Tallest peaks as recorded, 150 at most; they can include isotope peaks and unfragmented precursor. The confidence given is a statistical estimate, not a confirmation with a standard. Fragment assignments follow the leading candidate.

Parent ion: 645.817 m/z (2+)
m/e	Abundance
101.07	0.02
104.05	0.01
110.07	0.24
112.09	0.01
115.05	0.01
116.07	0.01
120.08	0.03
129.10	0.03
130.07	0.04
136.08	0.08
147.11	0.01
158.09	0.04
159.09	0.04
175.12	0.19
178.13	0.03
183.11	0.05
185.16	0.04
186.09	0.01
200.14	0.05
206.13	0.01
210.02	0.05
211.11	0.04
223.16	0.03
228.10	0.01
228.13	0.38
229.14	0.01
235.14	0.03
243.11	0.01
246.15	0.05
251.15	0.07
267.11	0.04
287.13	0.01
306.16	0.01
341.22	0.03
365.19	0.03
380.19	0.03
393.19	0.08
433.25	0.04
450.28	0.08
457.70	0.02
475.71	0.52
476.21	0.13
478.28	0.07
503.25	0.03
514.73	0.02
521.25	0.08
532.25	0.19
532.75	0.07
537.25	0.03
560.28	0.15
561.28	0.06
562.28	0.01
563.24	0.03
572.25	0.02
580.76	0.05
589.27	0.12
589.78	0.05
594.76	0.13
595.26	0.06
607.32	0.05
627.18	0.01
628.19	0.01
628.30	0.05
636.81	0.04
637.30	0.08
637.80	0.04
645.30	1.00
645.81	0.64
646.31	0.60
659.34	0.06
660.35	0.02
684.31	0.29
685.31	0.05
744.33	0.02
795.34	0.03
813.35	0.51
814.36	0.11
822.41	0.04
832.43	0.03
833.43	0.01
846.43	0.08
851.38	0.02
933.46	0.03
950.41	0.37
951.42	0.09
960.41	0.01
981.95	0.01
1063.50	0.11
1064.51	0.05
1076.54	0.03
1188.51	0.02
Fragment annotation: 175.12 (y1) | 306.16 (y2) | 393.19 (y3) | 521.25 (y4) | 684.31 (y5) | 813.35 (y6) | 950.41 (y7) | 475.71 (y7(2+)) | 1063.50 (y8) | 532.25 (y8(2+)) | 589.27 (y9(2+)) | 228.13 (b2) | 341.22 (b3) | 478.28 (b4) | 607.32 (b5) | 158.09 (y1-NH3) | 795.34 (y6-H2O) | 580.76 (y9-NH3(2+)) | 211.11 (b2-NH3) | 200.14 (a2) | 450.28 (a4) | 636.81 (prec-H2O(2+)) | 637.30 (prec-NH3(2+)) | 645.81 (prec(2+)) | 223.16 (int LH-CO) | 251.15 (int LH) | 267.11 (int HE) | 365.19 (int NLH) | 380.19 (int LHE) | 101.07 (Q immonium) | 104.05 (M immonium) | 110.07 (H immonium) | 112.09 (R-NH3 immonium) | 136.08 (Y immonium) | 229.14 (b2 M+1) | 476.21 (y7(2+) M+1) | 532.75 (y8(2+) M+1) | 589.78 (y9(2+) M+1) | 637.80 (prec-NH3(2+) M+1) | 685.31 (y5 M+1) | 814.36 (y6 M+1) | 951.42 (y7 M+1)
Possible identities:
- LNLHEYQSMR (0.99)
Calculated mass: 1289.6187 Da
Bonds covered: 9 of 9
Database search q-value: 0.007
Taxon: Toxoplasma gondii
Measured neutral mass: 1289.619 Da
Order not fixed by the main ion series: none

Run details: The sample is from Toxoplasma gondii RH. Conditions of this sample: strain: RH Δku80 TATi; material: tachyzoites; treatment: biotin; dose: 150 µM; time: 24 h; medium: ED1 medium in human foreskin fibroblasts; extract: streptavidin pulldown. Proteins were digested with trypsin. Acquired on Q Exactive.